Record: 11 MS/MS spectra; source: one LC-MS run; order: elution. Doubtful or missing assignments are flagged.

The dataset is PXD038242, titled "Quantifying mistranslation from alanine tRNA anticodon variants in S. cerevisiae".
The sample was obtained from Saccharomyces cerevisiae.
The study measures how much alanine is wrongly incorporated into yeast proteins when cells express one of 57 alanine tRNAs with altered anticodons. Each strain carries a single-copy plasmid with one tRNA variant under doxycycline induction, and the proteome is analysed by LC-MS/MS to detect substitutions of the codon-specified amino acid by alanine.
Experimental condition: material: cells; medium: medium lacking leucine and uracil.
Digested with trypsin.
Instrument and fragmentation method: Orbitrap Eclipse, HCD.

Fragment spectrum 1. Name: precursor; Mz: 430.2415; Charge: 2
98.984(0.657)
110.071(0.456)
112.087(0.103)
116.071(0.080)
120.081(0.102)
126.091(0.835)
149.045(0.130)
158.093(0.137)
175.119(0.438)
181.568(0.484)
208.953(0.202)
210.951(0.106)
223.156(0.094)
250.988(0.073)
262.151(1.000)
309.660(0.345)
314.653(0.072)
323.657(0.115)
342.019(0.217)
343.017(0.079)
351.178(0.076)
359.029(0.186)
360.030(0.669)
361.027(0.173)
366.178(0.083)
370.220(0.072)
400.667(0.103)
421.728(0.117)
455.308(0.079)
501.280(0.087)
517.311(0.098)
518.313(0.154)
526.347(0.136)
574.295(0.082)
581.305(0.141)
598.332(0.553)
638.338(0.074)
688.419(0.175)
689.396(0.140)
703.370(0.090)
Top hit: RVNIDSR [fair]
Fragment ions:
m/z 175.12: y(1)
m/z 262.15: y(2)
m/z 703.37: y(6)
m/z 370.22: b(3)
m/z 598.33: b(5)
m/z 158.09: y(1)-NH3
m/z 581.31: b(5)-NH3
m/z 421.73: prec-NH3++
m/z 112.09: imm R-NH3

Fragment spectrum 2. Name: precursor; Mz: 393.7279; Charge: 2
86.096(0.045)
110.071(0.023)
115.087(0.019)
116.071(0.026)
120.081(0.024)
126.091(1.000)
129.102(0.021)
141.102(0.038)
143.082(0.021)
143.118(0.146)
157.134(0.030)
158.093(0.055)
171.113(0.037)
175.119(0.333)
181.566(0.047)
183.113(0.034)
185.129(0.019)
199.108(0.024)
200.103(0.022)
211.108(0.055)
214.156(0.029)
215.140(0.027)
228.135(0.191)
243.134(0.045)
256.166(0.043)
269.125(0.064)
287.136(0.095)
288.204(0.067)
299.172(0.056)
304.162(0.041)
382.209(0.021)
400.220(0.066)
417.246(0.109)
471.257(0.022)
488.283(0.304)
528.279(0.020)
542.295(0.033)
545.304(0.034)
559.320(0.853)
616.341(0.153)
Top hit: GK(ac)AALER [good]
Fragment ions:
m/z 175.12: y(1)
m/z 304.16: y(2)
m/z 417.25: y(3)
m/z 488.28: y(4)
m/z 559.32: y(5)
m/z 228.14: b(2)
m/z 299.17: b(3)
m/z 158.09: y(1)-NH3
m/z 287.14: y(2)-NH3
m/z 400.22: y(3)-NH3
m/z 471.26: y(4)-NH3
m/z 542.30: y(5)-NH3
m/z 211.11: b(2)-NH3
m/z 115.09: internal AA-CO
m/z 143.08: internal AA
m/z 157.13: internal AL-CO
m/z 185.13: internal AL
m/z 215.14: internal LE-CO
m/z 243.13: internal LE
m/z 256.17: internal AAL
m/z 86.10: imm L/I
m/z 126.09: imm K(ac)-NH3
m/z 143.12: imm K(ac)

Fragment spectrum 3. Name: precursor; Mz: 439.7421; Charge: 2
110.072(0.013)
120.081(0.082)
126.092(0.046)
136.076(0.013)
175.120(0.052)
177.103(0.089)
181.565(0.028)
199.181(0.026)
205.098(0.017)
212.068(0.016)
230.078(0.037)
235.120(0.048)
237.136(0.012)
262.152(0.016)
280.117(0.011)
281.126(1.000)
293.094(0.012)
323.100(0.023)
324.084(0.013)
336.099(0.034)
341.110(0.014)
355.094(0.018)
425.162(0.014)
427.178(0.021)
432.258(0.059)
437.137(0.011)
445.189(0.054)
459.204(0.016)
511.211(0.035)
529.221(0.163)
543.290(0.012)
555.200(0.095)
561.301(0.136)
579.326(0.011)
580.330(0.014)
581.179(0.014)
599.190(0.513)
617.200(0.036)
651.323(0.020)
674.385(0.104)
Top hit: GFIEK(ac)SR [good]
Fragment ions:
m/z 175.12: y(1)
m/z 262.15: y(2)
m/z 432.26: y(3)
m/z 561.30: y(4)
m/z 674.39: y(5)
m/z 205.10: b(2)
m/z 543.29: y(4)-H2O
m/z 177.10: a(2)
m/z 120.08: imm F
m/z 126.09: imm K(ac)-NH3

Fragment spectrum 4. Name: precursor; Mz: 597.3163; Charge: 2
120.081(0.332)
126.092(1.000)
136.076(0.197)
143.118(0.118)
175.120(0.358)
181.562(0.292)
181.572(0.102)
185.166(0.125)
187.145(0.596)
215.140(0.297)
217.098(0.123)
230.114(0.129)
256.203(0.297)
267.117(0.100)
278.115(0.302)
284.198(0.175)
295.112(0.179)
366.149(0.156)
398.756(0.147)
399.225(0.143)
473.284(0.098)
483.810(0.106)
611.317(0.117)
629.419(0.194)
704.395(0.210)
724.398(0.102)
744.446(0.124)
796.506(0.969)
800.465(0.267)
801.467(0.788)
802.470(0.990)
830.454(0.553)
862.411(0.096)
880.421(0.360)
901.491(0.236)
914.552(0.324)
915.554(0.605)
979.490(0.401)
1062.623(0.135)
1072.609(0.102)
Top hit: no confident match

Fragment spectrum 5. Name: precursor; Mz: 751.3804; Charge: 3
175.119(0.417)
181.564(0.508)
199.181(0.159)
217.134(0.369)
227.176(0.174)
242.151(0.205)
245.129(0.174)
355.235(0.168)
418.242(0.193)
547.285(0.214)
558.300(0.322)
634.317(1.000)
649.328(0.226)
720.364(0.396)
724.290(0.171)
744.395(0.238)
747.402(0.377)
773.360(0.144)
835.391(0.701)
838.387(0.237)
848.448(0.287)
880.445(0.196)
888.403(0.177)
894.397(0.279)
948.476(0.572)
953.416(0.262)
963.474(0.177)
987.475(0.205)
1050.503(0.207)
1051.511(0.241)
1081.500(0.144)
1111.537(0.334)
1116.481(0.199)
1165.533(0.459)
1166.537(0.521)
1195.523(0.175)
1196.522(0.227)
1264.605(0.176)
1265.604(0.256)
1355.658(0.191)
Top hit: ILANEEGK(ac)PFYLDANSATTR [good]
Fragment ions:
m/z 175.12: y(1)
m/z 649.33: y(6)
m/z 720.36: y(7)
m/z 835.39: y(8)
m/z 948.48: y(9)
m/z 1111.54: y(10)
m/z 1355.66: y(12)
m/z 227.18: b(2)
m/z 880.45: b(8)-NH3
m/z 199.18: a(2)

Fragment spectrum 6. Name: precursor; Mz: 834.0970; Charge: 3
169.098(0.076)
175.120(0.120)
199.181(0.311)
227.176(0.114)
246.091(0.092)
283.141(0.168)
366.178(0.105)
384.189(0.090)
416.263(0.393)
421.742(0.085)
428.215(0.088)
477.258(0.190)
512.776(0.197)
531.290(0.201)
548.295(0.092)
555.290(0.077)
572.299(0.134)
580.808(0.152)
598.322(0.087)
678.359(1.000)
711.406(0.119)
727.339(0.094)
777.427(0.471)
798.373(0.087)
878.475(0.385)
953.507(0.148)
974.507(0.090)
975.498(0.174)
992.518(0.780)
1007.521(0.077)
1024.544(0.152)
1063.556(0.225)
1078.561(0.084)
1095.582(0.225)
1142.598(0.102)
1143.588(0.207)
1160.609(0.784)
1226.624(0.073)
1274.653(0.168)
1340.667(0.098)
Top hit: no confident match

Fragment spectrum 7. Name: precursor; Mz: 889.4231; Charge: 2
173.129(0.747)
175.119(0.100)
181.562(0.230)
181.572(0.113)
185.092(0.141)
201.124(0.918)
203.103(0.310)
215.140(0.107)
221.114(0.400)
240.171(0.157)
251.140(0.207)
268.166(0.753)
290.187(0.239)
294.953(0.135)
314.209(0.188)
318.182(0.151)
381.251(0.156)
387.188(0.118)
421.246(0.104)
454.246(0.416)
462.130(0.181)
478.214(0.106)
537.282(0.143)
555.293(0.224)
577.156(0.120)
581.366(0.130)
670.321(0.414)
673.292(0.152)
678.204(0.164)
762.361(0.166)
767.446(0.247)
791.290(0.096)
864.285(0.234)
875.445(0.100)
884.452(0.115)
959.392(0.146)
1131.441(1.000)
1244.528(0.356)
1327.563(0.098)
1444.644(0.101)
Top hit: TVLPK(ac)WTDC(cam)EGDLTT [good]
Fragment ions:
m/z 221.11: y(2)
m/z 201.12: b(2)
m/z 314.21: b(3)
m/z 581.37: b(5)
m/z 767.45: b(6)
m/z 1444.64: b(12)
m/z 203.10: y(2)-H2O
m/z 173.13: a(2)
m/z 381.25: internal LPK(ac)
m/z 387.19: internal GDLT
m/z 454.25: internal PK(ac)W
m/z 462.13: internal DC(cam)EG
m/z 555.29: internal PK(ac)WT
m/z 670.32: internal PK(ac)WTD

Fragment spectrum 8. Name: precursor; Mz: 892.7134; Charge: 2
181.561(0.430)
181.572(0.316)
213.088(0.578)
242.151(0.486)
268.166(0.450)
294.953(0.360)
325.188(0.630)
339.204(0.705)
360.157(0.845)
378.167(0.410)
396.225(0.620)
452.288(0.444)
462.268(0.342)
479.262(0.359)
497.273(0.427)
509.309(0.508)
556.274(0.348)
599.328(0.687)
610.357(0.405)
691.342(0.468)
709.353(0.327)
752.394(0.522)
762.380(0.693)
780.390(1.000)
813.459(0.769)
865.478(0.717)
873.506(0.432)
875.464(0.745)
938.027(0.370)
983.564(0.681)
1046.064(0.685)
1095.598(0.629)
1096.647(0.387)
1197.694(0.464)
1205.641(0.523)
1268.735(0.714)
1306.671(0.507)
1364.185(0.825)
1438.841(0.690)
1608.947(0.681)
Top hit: unidentified

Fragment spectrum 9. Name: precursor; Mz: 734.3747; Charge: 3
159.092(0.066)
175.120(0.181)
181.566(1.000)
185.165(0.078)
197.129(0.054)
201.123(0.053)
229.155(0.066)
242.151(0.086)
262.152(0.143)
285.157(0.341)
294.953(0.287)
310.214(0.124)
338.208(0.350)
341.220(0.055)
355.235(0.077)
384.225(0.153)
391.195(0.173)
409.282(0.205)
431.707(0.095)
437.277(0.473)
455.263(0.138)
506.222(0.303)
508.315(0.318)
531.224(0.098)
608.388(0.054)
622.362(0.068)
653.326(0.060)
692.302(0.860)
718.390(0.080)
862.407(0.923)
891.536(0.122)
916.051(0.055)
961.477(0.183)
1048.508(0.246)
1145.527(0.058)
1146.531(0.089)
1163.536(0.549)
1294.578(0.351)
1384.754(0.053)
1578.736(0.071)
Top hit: none found

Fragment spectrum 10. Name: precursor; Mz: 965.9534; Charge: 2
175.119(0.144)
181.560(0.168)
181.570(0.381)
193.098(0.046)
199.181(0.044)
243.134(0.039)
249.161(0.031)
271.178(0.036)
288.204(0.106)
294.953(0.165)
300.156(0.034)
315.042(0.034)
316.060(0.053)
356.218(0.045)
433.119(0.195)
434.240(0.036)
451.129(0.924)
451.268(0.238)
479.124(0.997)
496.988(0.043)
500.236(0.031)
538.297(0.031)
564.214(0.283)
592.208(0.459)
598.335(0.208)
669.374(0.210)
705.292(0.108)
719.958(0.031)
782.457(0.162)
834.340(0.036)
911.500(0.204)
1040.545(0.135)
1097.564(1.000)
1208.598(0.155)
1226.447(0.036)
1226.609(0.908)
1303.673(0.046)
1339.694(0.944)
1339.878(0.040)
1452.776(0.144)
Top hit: no peptide assigned

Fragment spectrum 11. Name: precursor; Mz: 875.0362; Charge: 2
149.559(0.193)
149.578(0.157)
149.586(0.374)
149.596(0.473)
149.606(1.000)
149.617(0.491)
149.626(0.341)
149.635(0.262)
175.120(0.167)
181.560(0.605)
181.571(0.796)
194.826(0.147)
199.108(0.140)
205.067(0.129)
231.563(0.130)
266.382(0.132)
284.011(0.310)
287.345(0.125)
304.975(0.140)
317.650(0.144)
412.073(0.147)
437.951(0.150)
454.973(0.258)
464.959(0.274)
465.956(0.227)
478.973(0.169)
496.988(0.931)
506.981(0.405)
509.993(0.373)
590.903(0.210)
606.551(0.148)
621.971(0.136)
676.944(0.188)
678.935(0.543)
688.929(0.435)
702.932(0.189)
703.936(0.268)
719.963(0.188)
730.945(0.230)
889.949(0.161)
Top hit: unidentified